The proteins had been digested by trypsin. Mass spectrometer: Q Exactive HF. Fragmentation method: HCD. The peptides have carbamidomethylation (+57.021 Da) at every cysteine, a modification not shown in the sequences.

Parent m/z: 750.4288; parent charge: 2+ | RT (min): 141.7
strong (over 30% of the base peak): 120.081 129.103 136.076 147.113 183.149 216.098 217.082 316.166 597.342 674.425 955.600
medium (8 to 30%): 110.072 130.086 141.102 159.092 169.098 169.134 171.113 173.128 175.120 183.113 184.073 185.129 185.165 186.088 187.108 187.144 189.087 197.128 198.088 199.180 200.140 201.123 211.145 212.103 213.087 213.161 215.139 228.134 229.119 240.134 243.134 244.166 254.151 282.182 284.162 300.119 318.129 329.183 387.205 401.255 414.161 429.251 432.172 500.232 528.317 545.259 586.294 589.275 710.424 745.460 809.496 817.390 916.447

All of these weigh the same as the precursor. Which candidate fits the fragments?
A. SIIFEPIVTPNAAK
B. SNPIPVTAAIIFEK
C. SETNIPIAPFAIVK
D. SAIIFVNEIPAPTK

It's C: SETNIPIAPFAIVK. b and y ions that find a matching peak: 2 for A, 1 for B, 8 for C and 1 for D.

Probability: 99%
Explained peaks: 147.113 (y1), 674.425 (y6), 745.460 (y7), 955.600 (y9), 217.082 (b2), 318.129 (b3), 432.172 (b4), 545.259 (b5), 129.103 (y1-H2O), 130.086 (y1-NH3), 300.119 (b3-H2O), 414.161 (b4-H2O), 189.087 (a2), 282.182 (int(PIA)), 316.166 (int(APF)), 329.183 (int(TNI)), 387.205 (int(APFA)), 429.251 (int(IAPF)), 528.317 (int(PFAIV)), 597.342 (int(PIAPFA)), 120.081 (imm F)